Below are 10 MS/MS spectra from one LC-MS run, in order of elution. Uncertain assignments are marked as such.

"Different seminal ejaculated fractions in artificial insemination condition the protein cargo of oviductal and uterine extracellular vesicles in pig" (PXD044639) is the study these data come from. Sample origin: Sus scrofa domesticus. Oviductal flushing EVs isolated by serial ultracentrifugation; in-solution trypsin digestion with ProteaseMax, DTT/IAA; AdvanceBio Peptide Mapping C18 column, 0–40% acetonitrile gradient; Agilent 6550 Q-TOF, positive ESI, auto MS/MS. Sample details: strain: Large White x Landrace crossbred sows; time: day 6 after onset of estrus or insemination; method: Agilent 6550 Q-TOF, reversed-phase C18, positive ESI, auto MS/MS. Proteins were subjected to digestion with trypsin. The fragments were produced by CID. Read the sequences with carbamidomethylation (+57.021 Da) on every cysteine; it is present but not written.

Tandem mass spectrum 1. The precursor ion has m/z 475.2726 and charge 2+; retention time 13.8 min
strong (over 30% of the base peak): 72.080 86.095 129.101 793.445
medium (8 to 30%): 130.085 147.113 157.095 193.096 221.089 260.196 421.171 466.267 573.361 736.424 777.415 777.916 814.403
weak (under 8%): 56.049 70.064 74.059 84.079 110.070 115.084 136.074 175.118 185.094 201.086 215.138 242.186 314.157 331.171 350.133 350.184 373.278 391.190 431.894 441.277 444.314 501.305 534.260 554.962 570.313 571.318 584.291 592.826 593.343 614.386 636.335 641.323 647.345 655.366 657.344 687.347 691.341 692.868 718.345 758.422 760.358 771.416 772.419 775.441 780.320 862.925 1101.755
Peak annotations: {"y1": 147.113, "y2": 260.196, "y3": 373.278, "y4": 444.314, "y5": 573.361, "y6": 736.424, "y7": 793.445, "b2": 157.095, "y1-NH3": 130.085, "y2-H2O": 242.186, "y7-H2O": 775.441, "a2": 129.101, "p-H2O++": 466.267, "int. EA": 201.086, "int. GYE": 350.133, "int. GYEA": 421.171, "Imm-V": 72.080, "Imm-L/I": 86.095, "Imm-Y": 136.074}
Ranked matches:
1. GVGYEAILK [99%]
Mass error: +2.8 ppm; Backbone bonds with an ion: 7 of 8; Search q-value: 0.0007

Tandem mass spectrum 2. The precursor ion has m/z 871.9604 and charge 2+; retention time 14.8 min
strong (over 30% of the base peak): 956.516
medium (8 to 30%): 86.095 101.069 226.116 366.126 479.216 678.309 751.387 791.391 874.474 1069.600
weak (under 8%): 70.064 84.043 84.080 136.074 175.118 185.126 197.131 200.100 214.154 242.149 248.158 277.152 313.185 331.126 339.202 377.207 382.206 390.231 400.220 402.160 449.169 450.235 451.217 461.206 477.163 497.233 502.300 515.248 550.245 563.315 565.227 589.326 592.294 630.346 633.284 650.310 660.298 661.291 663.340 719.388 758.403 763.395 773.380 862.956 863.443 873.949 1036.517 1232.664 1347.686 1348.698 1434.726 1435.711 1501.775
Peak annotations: {"y2": 248.158, "y3": 377.207, "y13": 1501.775, "y13++": 751.387, "b2": 242.149, "b3": 339.202, "y13-CH4SO++": 719.388, "b4-NH3": 450.235, "b5-NH3": 563.315, "b12-H2O": 1348.698, "a1": 101.069, "a2": 214.154, "p-H2O++": 862.956, "p-NH3++": 863.443, "Imm-P": 70.064, "Imm-K-NH3": 84.080, "Imm-L/I": 86.095}
Ranked matches:
1. QIPQIQGNM(ox)INLETK [60%]
2. LAGASTRTPGQQESALR [5%]

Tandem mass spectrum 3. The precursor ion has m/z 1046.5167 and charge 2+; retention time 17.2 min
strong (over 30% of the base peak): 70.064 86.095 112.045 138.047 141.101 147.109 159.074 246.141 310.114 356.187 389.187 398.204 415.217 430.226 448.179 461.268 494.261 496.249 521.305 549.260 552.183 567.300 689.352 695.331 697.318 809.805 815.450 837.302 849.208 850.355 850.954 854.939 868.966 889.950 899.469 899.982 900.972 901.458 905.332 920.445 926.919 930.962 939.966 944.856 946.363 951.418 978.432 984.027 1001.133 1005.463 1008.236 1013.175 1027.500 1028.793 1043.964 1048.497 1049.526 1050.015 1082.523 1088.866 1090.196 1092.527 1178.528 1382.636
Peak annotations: {"y5": 695.331, "y12": 1382.636, "b5": 496.249, "y4-H2O": 549.260, "y10-H2O": 1178.528, "Imm-P": 70.064, "Imm-L/I": 86.095}
Ranked matches:
1. NPNAVLTSVDDSLAQEYQK [60%]

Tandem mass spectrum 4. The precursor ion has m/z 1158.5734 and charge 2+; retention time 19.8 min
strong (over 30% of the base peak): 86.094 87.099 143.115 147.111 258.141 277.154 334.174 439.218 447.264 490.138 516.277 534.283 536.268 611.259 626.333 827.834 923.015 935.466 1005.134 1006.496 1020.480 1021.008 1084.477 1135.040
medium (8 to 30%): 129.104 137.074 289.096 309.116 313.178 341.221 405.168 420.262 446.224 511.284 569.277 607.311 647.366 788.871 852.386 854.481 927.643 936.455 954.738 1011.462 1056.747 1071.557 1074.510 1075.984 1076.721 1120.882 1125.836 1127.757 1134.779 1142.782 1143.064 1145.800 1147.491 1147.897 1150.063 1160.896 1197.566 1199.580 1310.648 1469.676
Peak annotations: {"y1": 147.111, "y3": 439.218, "y5": 611.259, "y9": 1084.477, "y10": 1197.566, "y11": 1310.648, "b2": 277.154, "b3": 334.174, "b4": 447.264, "b5": 534.283, "b6": 647.366, "b8": 935.466, "b9": 1006.496, "b18++": 1021.008, "y2-H2O": 258.141, "b5-H2O": 516.277, "p-NH3++": 1150.063, "int. CQ": 289.096, "Imm-L/I": 86.094}
Ranked matches:
1. LYGISLCQAILDETKGDYEK [99%]
Mass error: -1.4 ppm; Backbone bonds with an ion: 13 of 19; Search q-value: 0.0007

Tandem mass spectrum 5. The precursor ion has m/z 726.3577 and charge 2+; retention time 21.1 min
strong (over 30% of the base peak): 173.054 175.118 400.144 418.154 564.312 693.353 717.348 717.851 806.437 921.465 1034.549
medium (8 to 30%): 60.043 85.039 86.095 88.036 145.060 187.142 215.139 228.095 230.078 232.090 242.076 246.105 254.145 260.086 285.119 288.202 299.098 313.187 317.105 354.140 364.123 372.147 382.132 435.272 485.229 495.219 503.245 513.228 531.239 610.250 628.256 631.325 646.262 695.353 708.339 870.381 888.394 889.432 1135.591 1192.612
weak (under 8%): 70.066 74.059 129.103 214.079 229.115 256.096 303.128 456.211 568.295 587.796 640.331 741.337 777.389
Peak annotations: {"y1": 175.118, "y2": 288.202, "y3": 435.272, "y4": 564.312, "y5": 693.353, "y6": 806.437, "y7": 921.465, "y8": 1034.549, "y9": 1135.591, "y9++": 568.295, "y10": 1192.612, "y11++": 640.331, "b2": 173.054, "b3": 260.086, "b4": 317.105, "b5": 418.154, "b6": 531.239, "b7": 646.262, "b9": 888.394, "y11-H2O++": 631.325, "b3-H2O": 242.076, "b4-H2O": 299.098, "b5-H2O": 400.144, "b6-H2O": 513.228, "b7-H2O": 628.256, "b8-H2O": 741.337, "b9-H2O": 870.381, "a2": 145.060, "a3": 232.090, "a6": 503.245, "p-H2O++": 717.348, "int. TL-CO": 187.142, "int. TL": 215.139, "int. SGT-H2O": 228.095, "int. LD": 229.115, "int. SGT": 246.105, "int. GSGT": 303.128, "Imm-S": 60.043, "Imm-T": 74.059, "Imm-L/I": 86.095, "p-H2O++ 13C": 717.851}
Ranked matches:
1. DGSGTLDLEEFLR [99%]
Mass error: +4.7 ppm; Backbone bonds with an ion: 11 of 12; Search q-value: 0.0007

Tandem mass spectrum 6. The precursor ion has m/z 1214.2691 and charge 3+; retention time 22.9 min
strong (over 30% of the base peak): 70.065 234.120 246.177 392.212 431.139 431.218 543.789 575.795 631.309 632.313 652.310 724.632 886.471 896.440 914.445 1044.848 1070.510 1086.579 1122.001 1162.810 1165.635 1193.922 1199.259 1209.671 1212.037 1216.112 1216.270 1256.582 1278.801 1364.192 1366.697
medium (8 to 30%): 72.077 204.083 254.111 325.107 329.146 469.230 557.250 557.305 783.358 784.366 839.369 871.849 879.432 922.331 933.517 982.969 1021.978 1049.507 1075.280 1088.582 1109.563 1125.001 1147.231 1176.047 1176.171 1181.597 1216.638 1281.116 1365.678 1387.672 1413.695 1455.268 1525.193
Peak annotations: {"y10": 1086.579, "y10++": 543.789, "y18++": 879.432, "y27++": 1364.192, "b9": 914.445, "b12": 1181.597, "b8-H2O": 783.358, "b9-H2O": 896.440, "Imm-P": 70.065, "b8-H2O 13C": 784.366}
Ranked matches:
1. EGSLGDELLPLGYAEPELQEGASAGAPSPTLELSSR [60%]

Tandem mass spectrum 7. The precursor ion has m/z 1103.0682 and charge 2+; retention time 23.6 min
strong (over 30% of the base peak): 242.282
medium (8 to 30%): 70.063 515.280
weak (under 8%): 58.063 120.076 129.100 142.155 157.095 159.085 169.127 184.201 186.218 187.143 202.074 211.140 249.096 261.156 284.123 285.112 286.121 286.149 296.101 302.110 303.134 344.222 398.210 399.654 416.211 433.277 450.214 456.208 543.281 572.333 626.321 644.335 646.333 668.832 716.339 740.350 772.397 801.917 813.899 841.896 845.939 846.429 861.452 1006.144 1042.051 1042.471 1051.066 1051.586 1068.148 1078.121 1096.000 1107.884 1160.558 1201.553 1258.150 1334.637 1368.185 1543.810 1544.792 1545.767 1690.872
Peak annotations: {"y4": 450.214, "y8": 861.452, "y14": 1543.810, "y14++": 772.397, "y15": 1690.872, "y15++": 845.939, "b3": 303.134, "b4": 416.211, "b5": 515.280, "y3-NH3": 286.149, "b4-H2O": 398.210, "b6-H2O": 644.335, "Imm-P": 70.063}
Ranked matches:
1. NSTIVFPLPIDM(ox)LQGIM(ox)GAR [90%]
Mass error: -5.2 ppm; Backbone bonds with an ion: 6 of 19; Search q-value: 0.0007

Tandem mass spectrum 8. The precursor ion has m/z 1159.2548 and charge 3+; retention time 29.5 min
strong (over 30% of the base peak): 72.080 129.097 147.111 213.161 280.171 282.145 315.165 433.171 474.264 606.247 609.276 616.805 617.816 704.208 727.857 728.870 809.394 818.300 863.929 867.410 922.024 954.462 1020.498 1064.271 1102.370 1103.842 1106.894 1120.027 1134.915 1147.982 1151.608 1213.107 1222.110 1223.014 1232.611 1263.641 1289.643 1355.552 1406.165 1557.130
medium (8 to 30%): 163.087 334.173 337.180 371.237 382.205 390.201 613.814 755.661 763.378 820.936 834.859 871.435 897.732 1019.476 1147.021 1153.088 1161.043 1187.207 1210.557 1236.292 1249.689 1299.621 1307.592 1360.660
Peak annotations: {"y1": 147.111, "y5": 609.276, "y7": 809.394, "y12": 1232.611, "y12++": 616.805, "y14": 1360.660, "y3-H2O": 315.165, "y10-H2O": 1020.498, "int. LFE": 390.201, "Imm-V": 72.080}
Ranked matches:
1. EPVLPLSEDFVLDALSQDFAGPPAASSLFEDAK [60%]

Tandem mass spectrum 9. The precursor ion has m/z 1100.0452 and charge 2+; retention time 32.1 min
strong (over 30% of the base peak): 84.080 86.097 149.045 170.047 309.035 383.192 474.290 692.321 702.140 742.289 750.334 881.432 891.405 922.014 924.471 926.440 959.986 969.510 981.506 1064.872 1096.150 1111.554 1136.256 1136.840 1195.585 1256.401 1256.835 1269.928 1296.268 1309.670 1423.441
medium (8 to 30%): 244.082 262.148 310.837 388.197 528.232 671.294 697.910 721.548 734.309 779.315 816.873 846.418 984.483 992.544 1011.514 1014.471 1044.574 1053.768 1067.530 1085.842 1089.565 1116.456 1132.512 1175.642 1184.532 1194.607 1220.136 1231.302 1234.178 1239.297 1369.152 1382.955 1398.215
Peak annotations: {"y2": 262.148, "y7": 881.432, "y9": 1067.530, "y10": 1195.585, "b8": 891.405, "Imm-L/I": 86.097}
Ranked matches:
1. SFDELGEIIQSVYEDLVSR [90%]
Mass error: +0.7 ppm; Backbone bonds with an ion: 5 of 18; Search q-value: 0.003

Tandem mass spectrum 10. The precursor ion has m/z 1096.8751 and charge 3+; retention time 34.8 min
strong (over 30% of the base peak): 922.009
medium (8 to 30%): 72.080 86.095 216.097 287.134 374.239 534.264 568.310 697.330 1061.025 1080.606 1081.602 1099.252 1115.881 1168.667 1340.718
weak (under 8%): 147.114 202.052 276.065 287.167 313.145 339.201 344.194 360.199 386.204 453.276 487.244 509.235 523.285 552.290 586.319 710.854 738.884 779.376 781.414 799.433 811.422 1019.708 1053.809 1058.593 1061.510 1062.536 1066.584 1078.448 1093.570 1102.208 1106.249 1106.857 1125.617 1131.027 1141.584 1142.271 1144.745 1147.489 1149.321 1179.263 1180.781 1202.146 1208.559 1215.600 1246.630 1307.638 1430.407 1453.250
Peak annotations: {"y1": 147.114, "y3": 374.239, "y4": 534.264, "y5": 697.330, "y18++": 1061.025, "b2": 216.097, "b3": 287.134, "b4": 386.204, "b5": 487.244, "b6": 586.319, "b9": 799.433, "b6-H2O": 568.310, "b9-H2O": 781.414, "Imm-V": 72.080, "Imm-L/I": 86.095}
Ranked matches:
1. TNAVTVGGVAAGIGGLELAAM(ox)IVSM(ox)YLYCNLK [90%]
Mass error: -17.3 ppm; Backbone bonds with an ion: 11 of 31; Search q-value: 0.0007